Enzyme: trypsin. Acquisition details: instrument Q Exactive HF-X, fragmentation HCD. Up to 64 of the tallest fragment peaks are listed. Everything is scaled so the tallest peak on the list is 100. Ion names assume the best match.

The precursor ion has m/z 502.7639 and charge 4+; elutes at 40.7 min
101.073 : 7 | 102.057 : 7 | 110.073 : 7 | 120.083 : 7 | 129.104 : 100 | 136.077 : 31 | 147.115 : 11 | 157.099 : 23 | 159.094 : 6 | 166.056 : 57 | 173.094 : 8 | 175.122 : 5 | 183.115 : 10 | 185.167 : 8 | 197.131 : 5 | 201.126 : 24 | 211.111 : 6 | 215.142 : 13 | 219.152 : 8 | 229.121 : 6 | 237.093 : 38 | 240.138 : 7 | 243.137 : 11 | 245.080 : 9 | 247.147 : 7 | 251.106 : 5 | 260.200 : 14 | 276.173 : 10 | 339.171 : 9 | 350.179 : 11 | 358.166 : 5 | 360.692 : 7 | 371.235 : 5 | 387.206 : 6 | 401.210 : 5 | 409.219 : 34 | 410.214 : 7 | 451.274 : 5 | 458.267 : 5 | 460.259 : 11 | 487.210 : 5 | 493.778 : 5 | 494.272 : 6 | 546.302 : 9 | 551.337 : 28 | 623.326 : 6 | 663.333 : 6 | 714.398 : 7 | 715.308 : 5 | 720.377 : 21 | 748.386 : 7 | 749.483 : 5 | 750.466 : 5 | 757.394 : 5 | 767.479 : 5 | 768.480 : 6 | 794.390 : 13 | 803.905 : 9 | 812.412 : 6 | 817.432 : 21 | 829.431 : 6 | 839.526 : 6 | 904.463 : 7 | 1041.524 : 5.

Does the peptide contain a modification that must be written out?
No modifications to list.

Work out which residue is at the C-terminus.
Residue: arginine (R).

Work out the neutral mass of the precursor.
2007.026 Da, the result of (m/z minus 1.00728) times 4.

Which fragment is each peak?
a2 (129.10) | y7++ (409.22) | Y immonium (136.08) | internal-VE-CO (201.13) | b2 (157.10) | y7 (817.43) | y6 (720.38) | y4 (460.26) | y14-NH3++ (803.91) | H immonium (110.07) | E immonium (102.06) | y8 (904.46) | F immonium (120.08) | Q immonium (101.07) | y13++ (748.39) | y6++ (360.69) | y5 (623.33) | internal-VE-H2O (211.11) | internal-VE (229.12) | y14++ (812.41) | y11++ (663.33) | y9 (1041.52) | y1 (175.12)

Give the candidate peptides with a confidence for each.
GVEVQAVHFHSPPYTSPR, confident